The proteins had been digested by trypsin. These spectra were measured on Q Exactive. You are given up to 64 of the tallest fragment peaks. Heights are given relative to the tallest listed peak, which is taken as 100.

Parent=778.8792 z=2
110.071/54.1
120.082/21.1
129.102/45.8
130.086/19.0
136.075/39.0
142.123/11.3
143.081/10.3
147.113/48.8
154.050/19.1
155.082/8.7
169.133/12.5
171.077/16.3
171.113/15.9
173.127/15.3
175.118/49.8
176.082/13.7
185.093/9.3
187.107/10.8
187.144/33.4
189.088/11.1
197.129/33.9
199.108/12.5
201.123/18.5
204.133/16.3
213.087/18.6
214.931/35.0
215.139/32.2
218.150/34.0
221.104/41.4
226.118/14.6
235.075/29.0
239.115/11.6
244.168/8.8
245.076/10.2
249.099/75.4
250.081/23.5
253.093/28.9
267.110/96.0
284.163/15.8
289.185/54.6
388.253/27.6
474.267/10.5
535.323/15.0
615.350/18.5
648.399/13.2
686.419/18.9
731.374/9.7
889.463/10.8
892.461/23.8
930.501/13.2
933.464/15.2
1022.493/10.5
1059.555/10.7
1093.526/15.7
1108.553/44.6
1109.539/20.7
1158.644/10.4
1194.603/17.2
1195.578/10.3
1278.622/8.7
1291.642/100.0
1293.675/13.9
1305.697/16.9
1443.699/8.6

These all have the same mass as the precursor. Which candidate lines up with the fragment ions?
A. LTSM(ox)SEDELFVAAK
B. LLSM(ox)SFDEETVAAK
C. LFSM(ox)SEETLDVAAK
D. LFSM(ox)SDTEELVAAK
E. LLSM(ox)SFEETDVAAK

A

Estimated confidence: 0.99
Annotation: 120.082 Imm-F, 129.102 y1-H2O, 130.086 y1-NH3, 147.113 y1, 187.144 a2, 197.129 b2-H2O, 201.123 y2-NH3, 215.139 b2, 218.150 y2, 284.163 b3-H2O, 289.185 y3, 388.253 y4, 535.323 y5, 648.399 y6, 892.461 y8, 1108.553 y10, 1278.622 y12-CH4SO